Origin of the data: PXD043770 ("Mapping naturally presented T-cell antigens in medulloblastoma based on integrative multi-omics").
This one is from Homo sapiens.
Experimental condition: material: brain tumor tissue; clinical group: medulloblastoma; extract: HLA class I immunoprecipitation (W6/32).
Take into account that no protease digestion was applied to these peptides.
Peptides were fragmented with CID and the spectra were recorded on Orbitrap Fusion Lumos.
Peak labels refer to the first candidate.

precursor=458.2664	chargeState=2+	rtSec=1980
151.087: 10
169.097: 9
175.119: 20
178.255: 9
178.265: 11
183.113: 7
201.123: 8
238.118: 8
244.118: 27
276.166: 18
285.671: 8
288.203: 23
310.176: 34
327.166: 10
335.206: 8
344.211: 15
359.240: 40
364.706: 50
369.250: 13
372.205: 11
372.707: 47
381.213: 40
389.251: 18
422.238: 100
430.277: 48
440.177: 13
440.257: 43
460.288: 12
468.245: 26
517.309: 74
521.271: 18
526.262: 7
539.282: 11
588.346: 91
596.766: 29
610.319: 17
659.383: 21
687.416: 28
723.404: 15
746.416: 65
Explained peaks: 175.119 y1; 201.123 a2; 285.671 y6-H2O^2; 288.203 y2; 310.176 b3-H2O; 335.206 y7-H2O^2; 344.211 y7^2; 359.240 y3; 381.213 b4-H2O; 430.277 y4; 468.245 b5-H2O; 517.309 y5; 539.282 b6-H2O; 588.346 y6; 610.319 b7-H2O; 687.416 y7; 723.404 b8-H2O
Best match: EVVASAALR
Match probability: 99%
Competing matches: -
Molecular formula: C39H70N12O13
Monoisotopic mass: 914.5185 Da
Precursor mass error: -0.3 ppm
Bonds covered: 7 of 8
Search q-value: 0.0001
Protein match: Vacuolar protein sorting-associated protein 51 homolog (VPS51, Q9UID3)
Residues: 755-763
Neutral mass: 914.518 Da
Stretches of unproven order: E1-V2